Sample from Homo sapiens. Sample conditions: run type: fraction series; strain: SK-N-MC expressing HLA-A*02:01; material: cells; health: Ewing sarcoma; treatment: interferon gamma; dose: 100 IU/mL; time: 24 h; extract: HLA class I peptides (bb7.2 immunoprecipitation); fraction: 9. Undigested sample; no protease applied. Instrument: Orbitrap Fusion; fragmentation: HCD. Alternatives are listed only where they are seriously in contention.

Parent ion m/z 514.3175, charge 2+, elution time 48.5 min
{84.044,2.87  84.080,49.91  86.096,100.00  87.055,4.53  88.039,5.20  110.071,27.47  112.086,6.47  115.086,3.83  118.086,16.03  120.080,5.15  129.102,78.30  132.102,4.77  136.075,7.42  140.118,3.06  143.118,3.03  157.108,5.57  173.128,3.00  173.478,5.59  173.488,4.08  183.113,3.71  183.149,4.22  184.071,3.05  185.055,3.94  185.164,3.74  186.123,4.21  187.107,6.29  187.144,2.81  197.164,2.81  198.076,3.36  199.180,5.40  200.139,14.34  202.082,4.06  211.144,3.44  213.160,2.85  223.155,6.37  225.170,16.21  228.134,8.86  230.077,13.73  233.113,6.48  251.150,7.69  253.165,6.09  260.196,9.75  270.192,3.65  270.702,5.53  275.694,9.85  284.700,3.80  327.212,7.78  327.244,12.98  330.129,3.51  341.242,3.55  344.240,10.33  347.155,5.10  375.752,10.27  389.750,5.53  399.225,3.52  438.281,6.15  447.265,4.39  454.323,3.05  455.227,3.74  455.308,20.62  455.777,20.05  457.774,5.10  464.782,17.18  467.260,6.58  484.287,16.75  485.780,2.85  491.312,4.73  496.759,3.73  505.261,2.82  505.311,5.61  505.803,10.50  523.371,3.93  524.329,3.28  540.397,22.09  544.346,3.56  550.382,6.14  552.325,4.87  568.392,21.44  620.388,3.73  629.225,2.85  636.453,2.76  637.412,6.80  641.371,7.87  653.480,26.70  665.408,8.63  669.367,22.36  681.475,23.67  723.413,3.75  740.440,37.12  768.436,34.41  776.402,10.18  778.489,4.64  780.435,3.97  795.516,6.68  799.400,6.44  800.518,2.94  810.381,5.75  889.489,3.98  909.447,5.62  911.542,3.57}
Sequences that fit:
  RLGKLINDV [99%]
PTMs: none | Mass error: +1.8 ppm | Share of listed intensity explained: 42% | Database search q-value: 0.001 | Species: Homo sapiens | Precursor neutral mass: 1026.620 Da | Order not shown by the fragments: R1-L2
Matched peaks: y1 +V = 118.086, y2 +D = 233.113, y3 +N = 347.155, b2 +RL = 270.192, b3 +G = 327.212, b4 +K = 455.308, b5 +L = 568.392, b5++ = 284.700, b6 +I = 681.475, b6++ = 341.242, b7 +N = 795.516, b8++ +D = 455.777, y3-NH3 = 330.129, b2-NH3 = 253.165, b4-NH3 = 438.281, b5-H2O = 550.382, b5-H2O++ = 275.694, b7-NH3 = 778.489, b7-NH3++ = 389.750, b8-NH3++ = 447.265, a5 = 540.397, a6 = 653.480, p-H2O++ = 505.311, p-NH3++ = 505.803, Imm-K-NH3 = 84.080, Imm-L/I = 86.096, Imm-N = 87.055, Imm-D = 88.039, Imm-R-NH3 = 112.086